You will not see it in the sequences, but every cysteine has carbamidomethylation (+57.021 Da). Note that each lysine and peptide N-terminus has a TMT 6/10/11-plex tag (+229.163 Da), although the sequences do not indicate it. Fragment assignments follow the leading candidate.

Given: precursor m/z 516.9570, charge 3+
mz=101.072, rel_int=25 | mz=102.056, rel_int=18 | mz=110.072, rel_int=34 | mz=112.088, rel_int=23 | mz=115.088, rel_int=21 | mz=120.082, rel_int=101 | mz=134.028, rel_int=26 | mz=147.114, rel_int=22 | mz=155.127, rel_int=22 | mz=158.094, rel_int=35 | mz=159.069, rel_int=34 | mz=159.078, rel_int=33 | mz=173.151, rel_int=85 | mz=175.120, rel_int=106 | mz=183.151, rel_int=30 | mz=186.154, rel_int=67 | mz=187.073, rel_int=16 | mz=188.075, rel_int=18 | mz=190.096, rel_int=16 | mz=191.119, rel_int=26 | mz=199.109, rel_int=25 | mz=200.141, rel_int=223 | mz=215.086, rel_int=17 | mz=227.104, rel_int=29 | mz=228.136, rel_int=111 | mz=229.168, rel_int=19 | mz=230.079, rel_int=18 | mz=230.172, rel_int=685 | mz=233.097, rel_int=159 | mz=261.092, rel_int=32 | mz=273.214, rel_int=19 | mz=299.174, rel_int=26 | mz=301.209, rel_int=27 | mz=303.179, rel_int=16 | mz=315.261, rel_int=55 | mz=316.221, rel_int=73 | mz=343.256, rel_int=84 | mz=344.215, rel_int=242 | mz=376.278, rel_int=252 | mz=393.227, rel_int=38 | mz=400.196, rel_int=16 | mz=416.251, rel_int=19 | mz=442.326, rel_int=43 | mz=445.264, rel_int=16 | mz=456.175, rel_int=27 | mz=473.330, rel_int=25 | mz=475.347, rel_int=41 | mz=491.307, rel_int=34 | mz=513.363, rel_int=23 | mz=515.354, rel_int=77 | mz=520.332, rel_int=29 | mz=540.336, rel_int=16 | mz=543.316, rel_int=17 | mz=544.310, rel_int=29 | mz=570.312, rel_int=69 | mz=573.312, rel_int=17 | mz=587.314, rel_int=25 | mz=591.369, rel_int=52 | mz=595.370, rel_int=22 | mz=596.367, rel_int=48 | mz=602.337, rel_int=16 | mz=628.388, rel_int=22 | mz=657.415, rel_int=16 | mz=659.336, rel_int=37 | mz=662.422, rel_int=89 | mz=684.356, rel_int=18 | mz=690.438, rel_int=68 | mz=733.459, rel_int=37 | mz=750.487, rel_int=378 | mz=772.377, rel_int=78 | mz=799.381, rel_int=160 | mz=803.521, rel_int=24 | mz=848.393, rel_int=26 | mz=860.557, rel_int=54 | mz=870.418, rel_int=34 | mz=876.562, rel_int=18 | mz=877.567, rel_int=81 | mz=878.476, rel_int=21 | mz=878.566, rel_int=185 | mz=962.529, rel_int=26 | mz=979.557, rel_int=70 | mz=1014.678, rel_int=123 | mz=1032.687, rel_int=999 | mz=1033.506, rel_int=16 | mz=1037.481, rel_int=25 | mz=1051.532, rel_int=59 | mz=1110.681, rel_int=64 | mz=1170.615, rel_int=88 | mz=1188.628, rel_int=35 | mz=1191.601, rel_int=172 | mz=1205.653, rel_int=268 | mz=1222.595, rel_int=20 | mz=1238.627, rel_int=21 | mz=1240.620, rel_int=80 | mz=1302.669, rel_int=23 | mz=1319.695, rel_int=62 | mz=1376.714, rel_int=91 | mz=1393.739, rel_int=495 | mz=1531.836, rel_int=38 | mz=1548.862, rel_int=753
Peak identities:
y1+	376.28
y4+	750.49
y6+	979.56
y8+	1205.65
b1+	344.22
b3+	570.31
b4+	684.36
b5+	799.38
b6+	870.42
y2-NH3+	515.35
y3-NH3+	662.42
y4-NH3+	733.46
y6-NH3+	962.53
y8-NH3+	1188.63
a1+	316.22
precursor+	1548.86
internal PEND	456.18
imm(E)	102.06
imm(R-NH3)	112.09
imm(F)	120.08
intact tag	230.17
Peptide: NPENDAFRK
Assignment confidence: 99%
Modifications: only the fixed ones
Elemental formula: C62[13C]8H111N17[15N]2O20
Matched intensity: 41%
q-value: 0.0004

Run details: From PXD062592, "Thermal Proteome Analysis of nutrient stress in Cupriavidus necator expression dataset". The sample analysed here came from Cupriavidus necator H16. Sample details: strain: H16; material: cells. Proteolytic enzyme: trypsin. Instrument | Q Exactive. Where isotope peaks gave a fragment's charge, it was converted to its singly charged m/z.